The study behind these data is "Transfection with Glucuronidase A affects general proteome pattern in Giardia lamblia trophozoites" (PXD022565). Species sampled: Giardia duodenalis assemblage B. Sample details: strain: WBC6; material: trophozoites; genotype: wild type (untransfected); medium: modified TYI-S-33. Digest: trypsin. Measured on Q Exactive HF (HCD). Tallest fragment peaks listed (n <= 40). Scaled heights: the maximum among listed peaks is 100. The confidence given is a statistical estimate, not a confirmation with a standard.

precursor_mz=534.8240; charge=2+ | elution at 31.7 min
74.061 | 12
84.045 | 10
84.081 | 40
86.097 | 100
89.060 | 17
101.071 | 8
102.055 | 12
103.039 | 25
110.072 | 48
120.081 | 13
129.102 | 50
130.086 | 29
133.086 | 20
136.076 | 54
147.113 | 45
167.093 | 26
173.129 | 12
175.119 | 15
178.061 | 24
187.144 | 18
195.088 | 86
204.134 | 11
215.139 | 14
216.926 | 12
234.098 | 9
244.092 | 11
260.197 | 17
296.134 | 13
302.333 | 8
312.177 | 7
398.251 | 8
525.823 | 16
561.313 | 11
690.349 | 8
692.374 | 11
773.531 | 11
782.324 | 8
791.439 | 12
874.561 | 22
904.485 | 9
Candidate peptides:
* GHTTLLSVIK, almost certain, 99%
Modifications: none; Chemical formula: C48H85N13O14; Mass error: -0.4 ppm; Explained intensity: 64%; Cleavages seen: 5 of 9; Measured neutral mass: 1067.633 Da; Order not shown by the fragments: G1-H2, T4-L6, S7-V8
Labelled peaks: immonium L/I = 86.097, b2 = 195.088, y1-H2O = 129.102, immonium H = 110.072, y1 = 147.113, immonium K-NH3 = 84.081, y1-NH3 = 130.086, a2 = 167.093, y8 = 874.561, int TL-CO = 187.144, y2 = 260.197, precursor-H2O^2 = 525.823, int TL = 215.139, b3 = 296.134, b8-H2O = 791.439, immonium T = 74.061, b7-H2O = 692.374, b6^2 = 312.177